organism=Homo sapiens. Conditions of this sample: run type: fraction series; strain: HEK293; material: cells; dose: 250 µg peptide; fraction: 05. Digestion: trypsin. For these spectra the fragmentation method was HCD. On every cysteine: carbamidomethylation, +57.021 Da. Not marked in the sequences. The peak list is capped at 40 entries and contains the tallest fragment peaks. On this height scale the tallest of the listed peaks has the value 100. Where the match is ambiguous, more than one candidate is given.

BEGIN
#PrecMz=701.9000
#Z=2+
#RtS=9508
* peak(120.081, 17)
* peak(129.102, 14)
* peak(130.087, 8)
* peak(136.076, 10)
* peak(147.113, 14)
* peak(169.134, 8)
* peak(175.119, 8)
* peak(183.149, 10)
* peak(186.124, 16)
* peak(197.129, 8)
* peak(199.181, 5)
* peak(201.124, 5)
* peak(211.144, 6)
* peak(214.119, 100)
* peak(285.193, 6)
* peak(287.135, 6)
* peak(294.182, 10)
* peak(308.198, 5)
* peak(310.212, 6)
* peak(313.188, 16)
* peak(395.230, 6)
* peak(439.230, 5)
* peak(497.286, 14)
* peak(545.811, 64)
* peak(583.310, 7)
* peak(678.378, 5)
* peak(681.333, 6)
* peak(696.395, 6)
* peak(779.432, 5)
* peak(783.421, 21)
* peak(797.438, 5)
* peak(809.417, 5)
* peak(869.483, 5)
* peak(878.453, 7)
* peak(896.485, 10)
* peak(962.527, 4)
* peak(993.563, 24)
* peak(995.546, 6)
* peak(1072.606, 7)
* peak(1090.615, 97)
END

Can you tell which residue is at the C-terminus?
Lysine [K].

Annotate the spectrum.
147.113: y1 +K
294.182: y2 +F
395.230: y3 +T
583.310: y5 +ST
696.395: y6 +L
783.421: y7 +S
993.563: y9 +PI
497.286: y9^2
1090.615: y10 +P
545.811: y10^2
214.119: b2 +[+43.0058]-AV
313.188: b3 +V
129.102: y1-18
130.087: y1-17
678.378: y6-18
1072.606: y10-18
186.124: a2
285.193: a3
169.134: internal VP-28
183.149: internal PI-28
197.129: internal VP
201.124: internal IS
211.144: internal PI
308.198: internal PPI
120.081: imm. F

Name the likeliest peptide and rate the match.
[+43.0058]-AVVPPISLSTTFK - secure

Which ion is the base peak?
Ion: b2. m/z: 214.119. Corresponds to the first 2 residues (AV), charge 1+.